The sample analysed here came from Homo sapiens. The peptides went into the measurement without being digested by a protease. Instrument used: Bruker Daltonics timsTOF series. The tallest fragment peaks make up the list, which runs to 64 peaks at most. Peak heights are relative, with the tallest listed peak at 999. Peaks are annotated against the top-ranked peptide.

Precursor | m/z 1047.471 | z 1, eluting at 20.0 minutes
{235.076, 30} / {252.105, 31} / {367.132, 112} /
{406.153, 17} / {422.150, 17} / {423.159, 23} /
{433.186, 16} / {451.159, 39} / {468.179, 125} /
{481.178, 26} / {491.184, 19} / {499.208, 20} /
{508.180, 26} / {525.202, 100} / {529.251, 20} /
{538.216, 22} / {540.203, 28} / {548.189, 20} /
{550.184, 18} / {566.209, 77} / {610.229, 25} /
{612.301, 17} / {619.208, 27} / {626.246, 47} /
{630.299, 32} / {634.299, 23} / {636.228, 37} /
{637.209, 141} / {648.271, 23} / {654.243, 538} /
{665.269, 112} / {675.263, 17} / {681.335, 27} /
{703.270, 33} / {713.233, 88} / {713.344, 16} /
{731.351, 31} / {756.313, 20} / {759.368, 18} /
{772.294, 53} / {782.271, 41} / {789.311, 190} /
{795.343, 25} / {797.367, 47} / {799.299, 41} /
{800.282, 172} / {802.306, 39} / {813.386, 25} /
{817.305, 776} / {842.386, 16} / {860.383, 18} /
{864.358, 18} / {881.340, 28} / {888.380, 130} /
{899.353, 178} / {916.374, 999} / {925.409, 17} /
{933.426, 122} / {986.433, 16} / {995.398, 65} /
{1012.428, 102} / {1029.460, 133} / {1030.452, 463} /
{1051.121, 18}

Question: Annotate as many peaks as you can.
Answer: [(252.105, "b2"), (367.132, "b3"), (451.159, "b4-NH3"), (468.179, "b4"), (508.180, "b5-NH3"), (525.202, "b5"), (626.246, "a6"), (636.228, "b6-H2O"), (637.209, "b6-NH3"), (654.243, "b6"), (681.335, "y6"), (789.311, "a7"), (799.299, "b7-H2O"), (800.282, "b7-NH3"), (817.305, "b7"), (888.380, "a8"), (899.353, "b8-NH3"), (916.374, "b8"), (933.426, "y8"), (1029.460, "prec-H2O"), (1030.452, "prec-NH3")]

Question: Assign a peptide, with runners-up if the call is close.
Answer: NHDTGEYVL
Match confidence: 99%